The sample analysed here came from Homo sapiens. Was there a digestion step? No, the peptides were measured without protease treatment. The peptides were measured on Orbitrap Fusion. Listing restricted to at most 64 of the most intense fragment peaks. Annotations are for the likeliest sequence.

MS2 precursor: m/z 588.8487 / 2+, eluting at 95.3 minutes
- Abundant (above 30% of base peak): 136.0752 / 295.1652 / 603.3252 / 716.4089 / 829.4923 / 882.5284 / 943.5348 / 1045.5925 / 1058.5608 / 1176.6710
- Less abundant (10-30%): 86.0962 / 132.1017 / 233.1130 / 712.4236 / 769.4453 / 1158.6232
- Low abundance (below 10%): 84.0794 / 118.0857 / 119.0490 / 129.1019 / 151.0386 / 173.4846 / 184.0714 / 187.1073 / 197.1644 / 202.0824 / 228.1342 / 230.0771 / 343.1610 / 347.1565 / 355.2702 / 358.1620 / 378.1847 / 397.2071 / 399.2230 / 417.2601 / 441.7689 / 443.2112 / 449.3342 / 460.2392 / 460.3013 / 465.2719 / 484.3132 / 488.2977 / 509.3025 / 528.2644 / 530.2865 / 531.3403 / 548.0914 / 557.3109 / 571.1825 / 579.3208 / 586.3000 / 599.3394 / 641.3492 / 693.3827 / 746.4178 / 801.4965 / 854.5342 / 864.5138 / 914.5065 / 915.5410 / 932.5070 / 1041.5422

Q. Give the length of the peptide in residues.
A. It has 10 residues.

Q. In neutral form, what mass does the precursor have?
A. 1175.683 Da, where the mass equals 2 times (m/z − 1.00728).

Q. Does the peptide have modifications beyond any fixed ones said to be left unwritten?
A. No.

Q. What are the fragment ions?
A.
- b8, 882.5284
- b9, 1045.5925
- imm(Y), 136.0752
- y2, 295.1652
- imm(L/I), 86.0962
- b7, 769.4453
- b6, 712.4236
- y1, 132.1017
- a8, 854.5342
- imm(K-NH3), 84.0794
- y4, 465.2719
- b4, 484.3132
- b5, 599.3394
- b8-H2O, 864.5138
- b3, 355.2702
- y6, 693.3827
- DIGL internal, 399.2230
- b8²⁺, 441.7689
- LED internal, 358.1620

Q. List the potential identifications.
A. KILEDIGLYL
Probability: 99%
Likely interfering peptide: RLFADILNDV (2+, m/z 588.33): y1 118.0857, y2 233.1130, y3 347.1565, b3 417.2601, y4 460.2392, b4 488.2977, b5 603.3252, b6 716.4089, b7 829.4923, b8 943.5348, b9 1058.5608